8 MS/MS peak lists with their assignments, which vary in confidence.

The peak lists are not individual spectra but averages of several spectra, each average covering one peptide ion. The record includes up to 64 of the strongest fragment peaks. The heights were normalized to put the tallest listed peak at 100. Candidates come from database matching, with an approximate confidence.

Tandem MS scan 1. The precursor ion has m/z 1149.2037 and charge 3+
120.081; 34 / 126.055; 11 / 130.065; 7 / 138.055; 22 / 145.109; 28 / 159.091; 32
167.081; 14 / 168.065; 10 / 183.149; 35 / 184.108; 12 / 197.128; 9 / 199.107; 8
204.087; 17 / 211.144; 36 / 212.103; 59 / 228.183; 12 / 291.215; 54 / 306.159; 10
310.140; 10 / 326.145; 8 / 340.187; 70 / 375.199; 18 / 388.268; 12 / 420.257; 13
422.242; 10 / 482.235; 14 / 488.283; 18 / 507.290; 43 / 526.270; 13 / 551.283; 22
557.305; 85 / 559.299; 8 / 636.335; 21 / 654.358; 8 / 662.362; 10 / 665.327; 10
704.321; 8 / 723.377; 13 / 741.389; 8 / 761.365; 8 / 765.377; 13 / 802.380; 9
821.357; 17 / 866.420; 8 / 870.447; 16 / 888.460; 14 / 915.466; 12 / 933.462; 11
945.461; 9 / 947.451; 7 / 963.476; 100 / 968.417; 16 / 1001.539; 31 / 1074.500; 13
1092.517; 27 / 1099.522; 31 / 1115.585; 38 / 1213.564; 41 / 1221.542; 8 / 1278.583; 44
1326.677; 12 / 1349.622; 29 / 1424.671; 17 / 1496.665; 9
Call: [+144.1021]-TELS[+79.9663]PSFINPNPLEWFAGEEPTEESEK[+144.1021] [near certain]
Elemental formula: C146[13C]6H226N33[15N]2O54P
Ion assignments: [(963.476, "y7"), (557.305, "b4-H3PO4"), (340.187, "internal PLE"), (212.103, "internal NP"), (291.215, "y1"), (1278.583, "y10"), (507.290, "y3"), (1213.564, "b9"), (1115.585, "b9-H3PO4"), (211.144, "internal PL"), (183.149, "internal PL-CO"), (120.081, "immonium F"), (159.091, "immonium W"), (1001.539, "b8-H3PO4"), (1099.522, "b8"), (1349.622, "y11"), (145.109, "tag ion"), (1092.517, "y8"), (551.283, "internal PNPLE"), (636.335, "y4"), (488.283, "b3"), (375.199, "b2"), (821.357, "b6-H2O"), (1424.671, "b11"), (968.417, "b7-H2O"), (482.235, "y7^2+"), (888.460, "b7-H3PO4"), (526.270, "internal PLEW"), (1074.500, "y8-H2O"), (420.257, "y2"), (765.377, "y5"), (1326.677, "b11-H3PO4"), (184.108, "internal NP-CO"), (422.242, "internal PNPL"), (945.461, "y7-H2O"), (326.145, "internal NPN"), (654.358, "b5-H3PO4"), (199.107, "internal PT"), (866.420, "y6"), (741.389, "b6-H3PO4")]

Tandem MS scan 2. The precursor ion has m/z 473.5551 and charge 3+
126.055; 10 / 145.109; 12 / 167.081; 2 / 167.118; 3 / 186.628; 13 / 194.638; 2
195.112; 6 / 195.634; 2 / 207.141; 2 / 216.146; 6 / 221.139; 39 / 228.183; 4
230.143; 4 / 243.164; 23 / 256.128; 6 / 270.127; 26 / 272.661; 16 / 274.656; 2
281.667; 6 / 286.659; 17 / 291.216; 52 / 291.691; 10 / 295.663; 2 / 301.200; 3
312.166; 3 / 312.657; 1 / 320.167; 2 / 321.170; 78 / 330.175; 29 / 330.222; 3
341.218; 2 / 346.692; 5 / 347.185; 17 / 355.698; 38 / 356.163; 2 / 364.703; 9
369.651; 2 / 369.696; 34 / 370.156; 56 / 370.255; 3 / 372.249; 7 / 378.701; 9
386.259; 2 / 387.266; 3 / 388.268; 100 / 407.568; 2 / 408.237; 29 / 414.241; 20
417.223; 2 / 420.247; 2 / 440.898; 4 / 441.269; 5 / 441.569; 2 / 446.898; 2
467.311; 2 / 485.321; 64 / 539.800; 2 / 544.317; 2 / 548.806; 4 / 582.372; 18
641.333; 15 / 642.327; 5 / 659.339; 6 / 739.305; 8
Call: [+144.1021]-ARS[+79.9663]MS[+79.9663]PPPK[+144.1021] [near certain]
Elemental formula: C49[13C]6H97N15[15N]2O20P2S
Ion assignments: [(388.268, "y2"), (485.321, "y3"), (370.156, "b5-H3PO4^2+"), (291.216, "y1"), (221.139, "b3-H3PO4^2+"), (270.127, "b3^2+"), (243.164, "y3^2+"), (582.372, "y4"), (286.659, "b4-H3PO4^2+"), (186.628, "b2^2+"), (145.109, "tag ion"), (291.691, "y4^2+"), (739.305, "b5-H3PO4"), (372.249, "b2"), (216.146, "b1"), (195.112, "internal PP"), (441.269, "b3-H3PO4"), (440.898, "precursor-H3PO4^3+"), (370.255, "y2-H2O"), (167.118, "internal PP-CO"), (467.311, "y3-H2O"), (194.638, "y2^2+")]

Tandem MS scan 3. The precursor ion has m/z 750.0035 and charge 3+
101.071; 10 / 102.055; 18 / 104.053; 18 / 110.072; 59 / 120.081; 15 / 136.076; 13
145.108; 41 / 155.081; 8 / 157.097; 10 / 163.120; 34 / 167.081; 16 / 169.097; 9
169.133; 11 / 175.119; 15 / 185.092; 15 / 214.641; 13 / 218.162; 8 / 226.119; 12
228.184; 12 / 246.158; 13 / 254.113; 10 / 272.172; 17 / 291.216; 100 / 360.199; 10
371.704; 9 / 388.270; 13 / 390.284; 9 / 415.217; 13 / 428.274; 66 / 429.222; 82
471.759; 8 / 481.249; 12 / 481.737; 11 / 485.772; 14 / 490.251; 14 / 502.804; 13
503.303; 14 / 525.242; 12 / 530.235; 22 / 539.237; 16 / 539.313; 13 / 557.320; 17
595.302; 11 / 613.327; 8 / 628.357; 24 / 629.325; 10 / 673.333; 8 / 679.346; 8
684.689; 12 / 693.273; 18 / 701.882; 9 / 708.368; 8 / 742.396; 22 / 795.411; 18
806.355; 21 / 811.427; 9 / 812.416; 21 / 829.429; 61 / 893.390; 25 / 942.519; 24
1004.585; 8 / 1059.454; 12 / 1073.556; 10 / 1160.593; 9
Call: [+144.1021]-TNS[+79.9663]PSIS[+79.9663]PSMLSNAEHK[+144.1021] [toss-up]; or [+144.1021]-TNS[+79.9663]PS[+79.9663]ISPSMLSNAEHK[+144.1021] [toss-up]
These differ only in where the modification sits.
Ion assignments, taking the likeliest candidate: [(291.216, "y1"), (429.222, "b3-H3PO4"), (428.274, "y2"), (829.429, "y6"), (110.072, "immonium H"), (145.108, "tag ion"), (893.390, "b7-H3PO4"), (942.519, "y7"), (628.357, "y4"), (742.396, "y5"), (806.355, "b6-H2O"), (812.416, "y6-NH3"), (102.055, "immonium E"), (104.053, "immonium M"), (693.273, "b5-H2O"), (557.320, "y3"), (167.081, "internal PS-H2O"), (185.092, "internal PS"), (539.313, "y3-H2O"), (415.217, "y6^2+"), (246.158, "b1"), (214.641, "y2^2+"), (157.097, "internal PS-CO"), (360.199, "b2"), (1073.556, "y8"), (629.325, "y10^2+"), (371.704, "y5^2+"), (811.427, "y6-H2O"), (1160.593, "y9"), (218.162, "a1"), (471.759, "y7^2+")]

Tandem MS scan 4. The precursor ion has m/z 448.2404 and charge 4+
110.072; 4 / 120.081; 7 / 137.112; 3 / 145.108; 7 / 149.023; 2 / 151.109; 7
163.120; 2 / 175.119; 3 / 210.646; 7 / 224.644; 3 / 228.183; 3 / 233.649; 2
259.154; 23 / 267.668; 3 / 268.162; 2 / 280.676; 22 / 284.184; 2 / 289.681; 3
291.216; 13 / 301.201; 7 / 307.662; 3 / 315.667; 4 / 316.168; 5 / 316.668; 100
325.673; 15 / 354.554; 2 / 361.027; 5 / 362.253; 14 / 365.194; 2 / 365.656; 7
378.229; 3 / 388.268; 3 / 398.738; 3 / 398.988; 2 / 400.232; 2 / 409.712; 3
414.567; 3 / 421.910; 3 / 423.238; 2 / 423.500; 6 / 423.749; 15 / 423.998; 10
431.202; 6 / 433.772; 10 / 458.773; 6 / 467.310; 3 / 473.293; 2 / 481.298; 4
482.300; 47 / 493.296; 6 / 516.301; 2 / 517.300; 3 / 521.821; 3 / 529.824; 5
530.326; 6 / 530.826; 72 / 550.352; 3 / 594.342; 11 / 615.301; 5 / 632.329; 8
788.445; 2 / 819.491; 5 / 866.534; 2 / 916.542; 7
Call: [+144.1021]-RFS[+79.9663]DPPK[+144.1021]TMAK[+144.1021] [near certain]
Elemental formula: C68[13C]9H129N19[15N]3O22PS
Ion assignments: [(316.668, "b4-H3PO4^2+"), (530.826, "y7^2+"), (482.300, "y6^2+"), (259.154, "b3-H3PO4^2+"), (423.749, "precursor-H3PO4^4+"), (362.253, "y2"), (291.216, "y1"), (594.342, "y4"), (433.772, "y5^2+"), (423.998, "precursor-H3PO4^4+ isotope"), (632.329, "b4-H3PO4"), (120.081, "immonium F"), (145.108, "tag ion"), (365.656, "b4^2+"), (151.109, "b1^2+"), (493.296, "y3"), (467.310, "internal PPK[+144.1021]"), (521.821, "y7-H2O^2+"), (224.644, "b2^2+"), (517.300, "b3-H3PO4"), (866.534, "y5"), (473.293, "y6-H2O^2+"), (365.194, "b5-H3PO4^2+")]

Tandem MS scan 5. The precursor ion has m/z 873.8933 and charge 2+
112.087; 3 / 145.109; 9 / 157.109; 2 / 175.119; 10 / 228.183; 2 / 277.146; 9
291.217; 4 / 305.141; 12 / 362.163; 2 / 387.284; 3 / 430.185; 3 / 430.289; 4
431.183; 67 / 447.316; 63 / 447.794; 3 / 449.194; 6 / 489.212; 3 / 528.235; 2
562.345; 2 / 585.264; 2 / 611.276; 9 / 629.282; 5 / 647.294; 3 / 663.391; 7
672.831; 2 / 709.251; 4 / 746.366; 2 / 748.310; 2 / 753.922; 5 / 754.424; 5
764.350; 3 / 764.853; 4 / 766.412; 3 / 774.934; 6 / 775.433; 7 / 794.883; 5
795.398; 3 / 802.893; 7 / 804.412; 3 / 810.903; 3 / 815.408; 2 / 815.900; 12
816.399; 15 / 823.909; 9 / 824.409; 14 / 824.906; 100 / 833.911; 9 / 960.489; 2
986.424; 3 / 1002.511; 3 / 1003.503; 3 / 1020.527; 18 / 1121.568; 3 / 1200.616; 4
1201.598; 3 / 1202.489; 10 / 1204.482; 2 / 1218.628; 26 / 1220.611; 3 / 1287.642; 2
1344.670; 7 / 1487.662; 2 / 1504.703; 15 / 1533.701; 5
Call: [+144.1021]-C[+57.0215]GS[+79.9663]PTPMETDK[+144.1021]R [near certain]
Elemental formula: C62[13C]6H116N19[15N]2O26PS2
Ion assignments: [(824.906, "precursor-H3PO4^2+"), (431.183, "b3-H3PO4"), (447.316, "y2"), (1218.628, "y9"), (1020.527, "y7"), (305.141, "b1"), (1202.489, "b10-H3PO4"), (175.119, "y1"), (145.109, "tag ion"), (277.146, "a1"), (663.391, "y4"), (1344.670, "y11-H3PO4"), (629.282, "b5-H3PO4"), (709.251, "b5-H2O"), (1200.616, "y9-H2O"), (430.289, "y2-NH3"), (1003.503, "y7-NH3"), (1002.511, "y7-H2O"), (1121.568, "y8"), (1201.598, "y9-NH3"), (986.424, "b8-H3PO4"), (112.087, "immonium R-NH3"), (528.235, "b4-H3PO4"), (562.345, "y3"), (157.109, "y1-H2O"), (1287.642, "y10-H3PO4"), (362.163, "b2")]

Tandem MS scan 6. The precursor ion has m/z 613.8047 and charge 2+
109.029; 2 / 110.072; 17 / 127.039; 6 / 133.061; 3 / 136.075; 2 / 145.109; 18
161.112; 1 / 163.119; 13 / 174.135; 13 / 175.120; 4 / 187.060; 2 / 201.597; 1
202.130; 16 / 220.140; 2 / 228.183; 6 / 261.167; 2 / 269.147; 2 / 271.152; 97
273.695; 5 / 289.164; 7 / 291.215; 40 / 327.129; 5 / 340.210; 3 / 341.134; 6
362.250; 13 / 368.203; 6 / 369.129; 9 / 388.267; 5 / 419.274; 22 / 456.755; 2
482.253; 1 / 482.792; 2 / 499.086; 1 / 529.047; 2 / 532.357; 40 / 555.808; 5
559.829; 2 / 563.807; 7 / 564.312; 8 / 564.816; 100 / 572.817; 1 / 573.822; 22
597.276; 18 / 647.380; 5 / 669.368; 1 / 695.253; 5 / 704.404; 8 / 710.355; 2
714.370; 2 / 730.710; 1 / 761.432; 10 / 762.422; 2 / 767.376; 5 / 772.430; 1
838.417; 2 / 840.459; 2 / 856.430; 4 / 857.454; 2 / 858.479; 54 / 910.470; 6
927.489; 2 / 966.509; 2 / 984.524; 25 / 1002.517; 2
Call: [+144.1021]-GS[+79.9663]PGGDLGAK[+144.1021] [near certain]
Elemental formula: C43[13C]6H84N13[15N]2O19P
Ion assignments: [(564.816, "precursor-H3PO4^2+"), (271.152, "b2-H3PO4"), (858.479, "y8"), (291.215, "y1"), (532.357, "y4"), (419.274, "y3"), (597.276, "b6-H3PO4"), (145.109, "tag ion"), (202.130, "b1"), (362.250, "y2"), (174.135, "a1"), (761.432, "y7"), (369.129, "b2"), (704.404, "y6"), (341.134, "a2"), (368.203, "b3-H3PO4"), (327.129, "internal PGGD"), (647.380, "y5"), (767.376, "b8-H3PO4"), (695.253, "b6"), (840.459, "y8-H2O"), (838.417, "b9-H3PO4"), (710.355, "b7-H3PO4"), (482.253, "b5-H3PO4")]

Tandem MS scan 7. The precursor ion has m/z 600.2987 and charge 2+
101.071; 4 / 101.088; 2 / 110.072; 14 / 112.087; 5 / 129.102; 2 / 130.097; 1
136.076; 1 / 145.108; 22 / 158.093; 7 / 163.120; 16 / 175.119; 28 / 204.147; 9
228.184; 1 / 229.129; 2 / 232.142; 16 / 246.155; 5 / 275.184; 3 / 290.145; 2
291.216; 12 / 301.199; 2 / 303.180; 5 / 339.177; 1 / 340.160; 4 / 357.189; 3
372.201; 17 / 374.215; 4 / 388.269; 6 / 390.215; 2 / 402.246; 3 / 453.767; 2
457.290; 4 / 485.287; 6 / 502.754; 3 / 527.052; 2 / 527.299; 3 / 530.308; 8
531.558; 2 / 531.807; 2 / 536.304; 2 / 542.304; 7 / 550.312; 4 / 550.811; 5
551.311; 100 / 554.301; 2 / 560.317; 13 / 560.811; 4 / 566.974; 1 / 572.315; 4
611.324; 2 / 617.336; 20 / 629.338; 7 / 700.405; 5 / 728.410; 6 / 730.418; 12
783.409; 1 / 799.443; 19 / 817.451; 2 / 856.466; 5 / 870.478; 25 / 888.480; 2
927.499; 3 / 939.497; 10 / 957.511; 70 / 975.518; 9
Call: [+144.1021]-SAS[+79.9663]INISQR [toss-up]; or [+144.1021]-SASINIS[+79.9663]QR [toss-up]; or [+144.1021]-S[+79.9663]ASINISQR [long shot]
These differ only in where the modification sits.
Ion assignments, taking the likeliest candidate: [(551.311, "precursor-H3PO4^2+"), (175.119, "y1"), (870.478, "y8-H3PO4"), (145.108, "tag ion"), (617.336, "y5"), (799.443, "b7-H3PO4"), (372.201, "b3-H3PO4"), (232.142, "b1"), (730.418, "y6"), (204.147, "a1"), (158.093, "y1-NH3"), (485.287, "b4-H3PO4"), (112.087, "immonium R-NH3"), (303.180, "b2"), (101.071, "immonium Q"), (275.184, "a2"), (927.499, "b8-H3PO4"), (390.215, "y3")]

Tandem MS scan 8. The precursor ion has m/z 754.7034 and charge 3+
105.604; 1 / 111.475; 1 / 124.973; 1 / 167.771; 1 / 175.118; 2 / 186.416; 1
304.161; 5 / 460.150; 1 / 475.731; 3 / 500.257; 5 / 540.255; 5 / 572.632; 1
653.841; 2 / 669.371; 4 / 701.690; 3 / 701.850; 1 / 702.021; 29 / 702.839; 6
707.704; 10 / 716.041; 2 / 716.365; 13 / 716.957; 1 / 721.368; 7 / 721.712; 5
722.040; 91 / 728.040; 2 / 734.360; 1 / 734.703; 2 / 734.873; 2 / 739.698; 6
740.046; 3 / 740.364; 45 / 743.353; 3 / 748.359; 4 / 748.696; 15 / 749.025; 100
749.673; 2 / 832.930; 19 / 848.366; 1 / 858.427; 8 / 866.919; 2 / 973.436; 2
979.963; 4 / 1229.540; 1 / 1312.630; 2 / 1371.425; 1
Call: [+144.1021]-K[+144.1021]TSSS[+79.9663]PLS[+79.9663]C[+57.0215]RPLPEVR [long shot]; or [+144.1021]-K[+144.1021]TS[+79.9663]SSPLS[+79.9663]C[+57.0215]RPLPEVR [long shot]; or [+144.1021]-K[+144.1021]TS[+79.9663]SS[+79.9663]PLSC[+57.0215]RPLPEVR [long shot]; or [+144.1021]-K[+144.1021]TSS[+79.9663]SPLS[+79.9663]C[+57.0215]RPLPEVR [long shot]
These differ only in where the modification sits.
Ion assignments, taking the likeliest candidate: [(749.025, "precursor-NH3^3+"), (722.040, "precursor-H3PO4^3+"), (832.930, "b12-H3PO4^2+"), (748.696, "precursor-H2O^3+"), (653.841, "y10^2+"), (175.118, "y1")]

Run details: The specimen is from Mus musculus. Acquired with HCD fragmentation.